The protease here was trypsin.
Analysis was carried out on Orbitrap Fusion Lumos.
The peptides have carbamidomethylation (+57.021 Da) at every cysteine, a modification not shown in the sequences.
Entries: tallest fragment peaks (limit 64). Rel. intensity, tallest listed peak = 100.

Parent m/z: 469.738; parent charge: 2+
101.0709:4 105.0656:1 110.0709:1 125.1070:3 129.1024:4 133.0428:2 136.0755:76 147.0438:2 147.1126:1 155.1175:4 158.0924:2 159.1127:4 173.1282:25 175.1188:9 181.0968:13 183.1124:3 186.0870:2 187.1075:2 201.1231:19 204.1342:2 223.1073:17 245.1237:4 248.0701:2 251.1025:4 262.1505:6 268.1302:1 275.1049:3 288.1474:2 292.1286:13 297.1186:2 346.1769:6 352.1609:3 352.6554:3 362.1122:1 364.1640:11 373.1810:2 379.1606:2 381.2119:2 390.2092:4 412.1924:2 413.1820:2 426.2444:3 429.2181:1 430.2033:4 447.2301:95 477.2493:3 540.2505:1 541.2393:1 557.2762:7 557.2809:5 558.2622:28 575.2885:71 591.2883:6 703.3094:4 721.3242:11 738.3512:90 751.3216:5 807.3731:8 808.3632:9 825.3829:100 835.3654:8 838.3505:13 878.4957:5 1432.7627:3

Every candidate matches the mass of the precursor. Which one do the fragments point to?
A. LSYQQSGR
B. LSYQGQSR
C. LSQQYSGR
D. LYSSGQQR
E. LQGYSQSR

Choice B, LSYQGQSR. Matched fragment ions of the b and y series: 7 for A, 9 for B, 4 for C, 4 for D and 5 for E.

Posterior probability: 99%
Assigned peaks:
| m/z | ion |
|---|---|
| 825.3829 | y7 |
| 447.2301 | y4 |
| 738.3512 | y6 |
| 136.0755 | immonium Y |
| 575.2885 | y5 |
| 558.2622 | y5-NH3 |
| 173.1282 | a2 |
| 201.1231 | b2 |
| 223.1073 | internal SY-CO |
| 292.1286 | internal YQ |
| 721.3242 | y6-NH3 |
| 808.3632 | y7-NH3 |
| 175.1188 | y1 |
| 807.3731 | y7-H2O |
| 262.1505 | y2 |
| 346.1769 | b3-H2O |
| 557.2809 | y5-H2O |
| 245.1237 | y2-NH3 |
| 251.1025 | internal SY |
| 101.0709 | immonium Q |
| 430.2033 | y4-NH3 |
| 390.2092 | y3 |
| 183.1124 | b2-H2O |
| 158.0924 | y1-NH3 |
| 186.0870 | internal QG |
| 288.1474 | y5++ |
| 379.1606 | internal SYQ |
| 373.1810 | y3-NH3 |
| 429.2181 | y4-H2O |
Another precursor seems to contribute: VSCNICGK [z=2] - y1 147.1126, b2 187.1075, y2 204.1342, y3 364.1640, y4 477.2493, y5 591.2883, y6 751.3216, y7 838.3505